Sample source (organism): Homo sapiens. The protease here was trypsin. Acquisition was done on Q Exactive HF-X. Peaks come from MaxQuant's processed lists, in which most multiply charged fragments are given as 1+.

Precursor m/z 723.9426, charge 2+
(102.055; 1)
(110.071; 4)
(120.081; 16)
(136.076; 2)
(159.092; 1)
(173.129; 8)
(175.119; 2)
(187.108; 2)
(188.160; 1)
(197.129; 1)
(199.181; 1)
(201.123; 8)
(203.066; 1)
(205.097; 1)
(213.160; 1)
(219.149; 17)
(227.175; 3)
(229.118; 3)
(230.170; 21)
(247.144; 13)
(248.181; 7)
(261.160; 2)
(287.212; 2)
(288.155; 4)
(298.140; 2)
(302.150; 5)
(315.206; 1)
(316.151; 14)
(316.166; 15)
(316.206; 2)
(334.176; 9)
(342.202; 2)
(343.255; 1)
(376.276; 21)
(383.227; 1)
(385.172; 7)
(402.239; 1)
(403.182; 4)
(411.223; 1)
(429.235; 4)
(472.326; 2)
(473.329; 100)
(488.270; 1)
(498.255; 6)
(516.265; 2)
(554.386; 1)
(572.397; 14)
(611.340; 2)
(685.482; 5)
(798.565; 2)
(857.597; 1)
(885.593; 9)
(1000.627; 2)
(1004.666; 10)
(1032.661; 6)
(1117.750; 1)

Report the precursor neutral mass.
Computed: 1445.871 Da. Method: (m/z − 1.00728) × 2.

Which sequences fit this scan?
FVSISDLLVPK[+229.1629] 98%

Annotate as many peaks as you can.
473.329 y2; 376.276 y1; 230.170 tag ion; 219.149 a2; 120.081 imm F; 316.166 b3-18; 572.397 y3; 316.151 ISD internal; 247.144 b2; 334.176 b3; 173.129 SI-28 internal; 201.123 SI internal; 685.482 y4; 429.235 ISDL internal; 403.182 SISD internal; 288.155 SIS internal; 229.118 DL internal; 227.175 LL internal; 342.202 DLL internal; 798.565 y5; 298.140 ISD-18 internal; 187.108 VS internal; 1000.627 y7; 199.181 LL-28 internal; 203.066 SD internal; 554.386 y3-18; 197.129 VP internal; 213.160 LV internal

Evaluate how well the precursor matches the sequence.
The calculated m/z equals 723.9421; accordingly, the error equals +0.7 ppm.

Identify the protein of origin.
Rab GDP dissociation inhibitor beta (GDI2, P50395), residues 380 to 390.

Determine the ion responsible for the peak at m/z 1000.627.
Ion: y7. m/z: 1000.627. Corresponds to the last 7 residues (SDLLVPK), charge 1+.

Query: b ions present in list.
b2 and b3.